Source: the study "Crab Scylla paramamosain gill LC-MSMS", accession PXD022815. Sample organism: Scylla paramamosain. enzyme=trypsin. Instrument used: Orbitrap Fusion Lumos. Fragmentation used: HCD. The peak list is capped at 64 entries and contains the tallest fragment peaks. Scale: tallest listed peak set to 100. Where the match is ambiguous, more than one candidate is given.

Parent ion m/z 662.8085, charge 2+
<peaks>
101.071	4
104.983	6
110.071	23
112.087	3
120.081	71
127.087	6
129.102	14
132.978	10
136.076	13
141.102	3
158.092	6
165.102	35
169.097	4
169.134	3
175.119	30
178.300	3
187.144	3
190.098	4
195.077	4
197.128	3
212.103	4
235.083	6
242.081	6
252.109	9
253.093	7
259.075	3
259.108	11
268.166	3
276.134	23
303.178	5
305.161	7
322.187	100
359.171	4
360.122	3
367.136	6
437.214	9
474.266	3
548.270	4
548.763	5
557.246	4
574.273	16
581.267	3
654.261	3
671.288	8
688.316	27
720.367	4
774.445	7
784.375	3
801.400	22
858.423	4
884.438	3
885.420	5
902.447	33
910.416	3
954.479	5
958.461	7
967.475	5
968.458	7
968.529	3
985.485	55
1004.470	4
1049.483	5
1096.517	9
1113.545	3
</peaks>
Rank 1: FQM(ox)TLNHDFR - very strong, 99%
Molecular formula: C58H85N17O17S; Mass error: -0.4 ppm; Explained intensity: 70%; Backbone bonds with an ion: 8 of 9; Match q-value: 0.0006; Precursor neutral mass: 1323.602 Da; Order not fixed by the main ion series: F1-Q2
Peak annotations: 101.07 (immonium Q) | 110.07 (immonium H) | 112.09 (immonium R-17) | 120.08 (immonium F) | 158.09 (y1-17) | 175.12 (y1) | 252.11 (internal NH) | 253.09 (internal HD) | 259.11 (b2-17) | 276.13 (b2) | 305.16 (y2-17) | 322.19 (y2) | 359.17 (b3-64) | 367.14 (internal NHD) | 437.21 (y3) | 557.25 (y4-17) | 574.27 (y4) | 671.29 (y5-17) | 688.32 (y5) | 784.38 (y6-17) | 801.40 (y6) | 884.44 (y7-18) | 885.42 (y7-17) | 902.45 (y7) | 985.49 (y8-64) | 1049.48 (y8) | 1113.55 (y9-64)